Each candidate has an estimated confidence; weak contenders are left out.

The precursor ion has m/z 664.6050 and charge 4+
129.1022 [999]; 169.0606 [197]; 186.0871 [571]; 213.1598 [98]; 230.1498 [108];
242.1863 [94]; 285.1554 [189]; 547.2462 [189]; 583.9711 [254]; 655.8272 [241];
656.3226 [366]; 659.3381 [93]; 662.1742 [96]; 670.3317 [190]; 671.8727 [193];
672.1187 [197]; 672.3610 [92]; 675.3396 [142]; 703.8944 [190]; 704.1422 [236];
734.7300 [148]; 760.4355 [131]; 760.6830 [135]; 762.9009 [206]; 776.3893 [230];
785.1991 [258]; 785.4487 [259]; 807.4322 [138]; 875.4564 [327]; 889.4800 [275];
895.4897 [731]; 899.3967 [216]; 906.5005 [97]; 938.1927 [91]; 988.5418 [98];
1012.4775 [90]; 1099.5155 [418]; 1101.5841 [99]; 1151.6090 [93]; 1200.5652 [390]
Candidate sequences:
  LHVATLDGVPQNSAVRPETPAQQAR: tentative
Observed mass: 2654.391 Da
Identified fragments: y14(2+) (762.90), y16(2+) (875.46), y16(3+) (583.97), b8 (807.43), b9 (906.50)
Looks chimeric with: GQVIIKPGTVKPHKNFKAEVYVLTKEEGGR, charge 5, m/z 665.38; its peaks: b2 (186.09), b3 (285.16), y5 (547.25), y6 (675.34), y7 (776.39), y8 (889.48), y9 (988.54), y10 (1151.61)

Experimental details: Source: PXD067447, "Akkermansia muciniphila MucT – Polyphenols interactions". Sampled organism(s): Akkermansia muciniphila ATCC BAA-835. Sample details: strain: MucT (ATCC BAA-835); material: cells; medium: basal medium; treatment: vehicle control; time: 21 h. Cleaved with trypsin. The measurements used Orbitrap Exploris 480 as the mass spectrometer and HCD for fragmentation.